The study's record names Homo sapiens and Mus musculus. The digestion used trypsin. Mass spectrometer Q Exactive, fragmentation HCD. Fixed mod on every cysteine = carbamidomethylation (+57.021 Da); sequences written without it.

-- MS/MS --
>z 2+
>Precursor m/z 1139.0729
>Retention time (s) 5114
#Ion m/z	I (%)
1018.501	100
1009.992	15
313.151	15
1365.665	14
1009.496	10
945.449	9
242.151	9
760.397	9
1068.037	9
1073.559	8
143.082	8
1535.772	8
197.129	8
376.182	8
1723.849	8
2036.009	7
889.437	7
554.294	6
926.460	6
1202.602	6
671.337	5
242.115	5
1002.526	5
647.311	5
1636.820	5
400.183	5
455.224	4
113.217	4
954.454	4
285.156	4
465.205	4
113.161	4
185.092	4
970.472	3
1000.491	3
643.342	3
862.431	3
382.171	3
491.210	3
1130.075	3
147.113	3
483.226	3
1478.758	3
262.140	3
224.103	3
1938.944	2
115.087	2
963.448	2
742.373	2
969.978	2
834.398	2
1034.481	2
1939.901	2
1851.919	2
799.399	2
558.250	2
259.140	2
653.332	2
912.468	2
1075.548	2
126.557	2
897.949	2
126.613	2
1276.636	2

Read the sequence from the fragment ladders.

Precursor m/z 1139.0729, charge 2+, neutral mass 2276.131 Da.

y series read C-terminus first; origin at water plus a proton (19.018):
y1 147.113: +128.095 = K
y2 262.140: +115.027 = D
y3 376.182: +114.042 = N
y4 491.210: +115.028 = D
y5 647.311: +156.101 = R
y6 760.397: +113.086 = L/I
y7 889.437: +129.040 = E
y8 1002.526: +113.089 = L/I
y9 1073.559: +71.033 = A
y10 1202.602: +129.043 = E
y11 1365.665: +163.063 = Y
y12 1478.758: +113.093 = L/I
y13 1535.772: +57.014 = G
y14 1636.820: +101.048 = T
y15 1723.849: +87.029 = S
y? 1851.919: +128.070 = a gap that could be Q, or A + G
y? 1938.944: +87.025 = S
y? 2036.009: +97.065 = P
Intact peptide (MH+) less the final y ion: 241.13 = a gap that could be L/I + Q

From a start of one proton (1.007), the b ions read from the N-terminal end:
b2 143.082: +142.075 = perhaps A + A
b3 242.151: +99.069 = V
b? 554.294: +312.143 = a stretch of undetermined residues
b? 742.373: +188.079 = a gap that could be G + M, or S + T
b? 799.399: +57.026 = G
b? 1075.548: +276.149 = a gap that could be L/I + Y

Sequence with mass gaps: <gap 142.075>VPS<gap 128.070>STGLYEALELRDNDK. Leu and Ile weigh the same, so both are written L.

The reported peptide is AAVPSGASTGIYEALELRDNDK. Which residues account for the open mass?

The gap of 142.075 is AA, calculated 142.074.
The gap of 128.070 is GA, calculated 128.059.
The whole peptide comes to 2276.128 Da, against 2276.131 measured.

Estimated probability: 99%
Matched peaks: a2 = 115.087, b2 = 143.082, y1 = 147.113, int. PS = 185.092, int. VP = 197.129, int. PSG-H2O = 224.103, int. PSG = 242.115, b3 = 242.151, y2 = 262.140, int. PSGA = 313.151, y3 = 376.182, int. PSGAS = 400.183, y4 = 491.210, b7 = 554.294, y5 = 647.311, b9 = 742.373, y6 = 760.397, b10 = 799.399, y15^2 = 862.431, y7 = 889.437, y16^2 = 897.949, y17^2 = 926.460, y18^2 = 969.978, y18^2 13C = 970.472, y8 = 1002.526, y19-H2O^2 = 1009.496, y19-NH3^2 = 1009.992, y19^2 = 1018.501, y20^2 = 1068.037, y9 = 1073.559, b12 = 1075.548, precursor-H2O^2 = 1130.075, y10 = 1202.602, y11 = 1365.665, y12 = 1478.758, y13 = 1535.772, y14 = 1636.820, y15 = 1723.849, y17 = 1851.919, y18 = 1938.944, y19 = 2036.009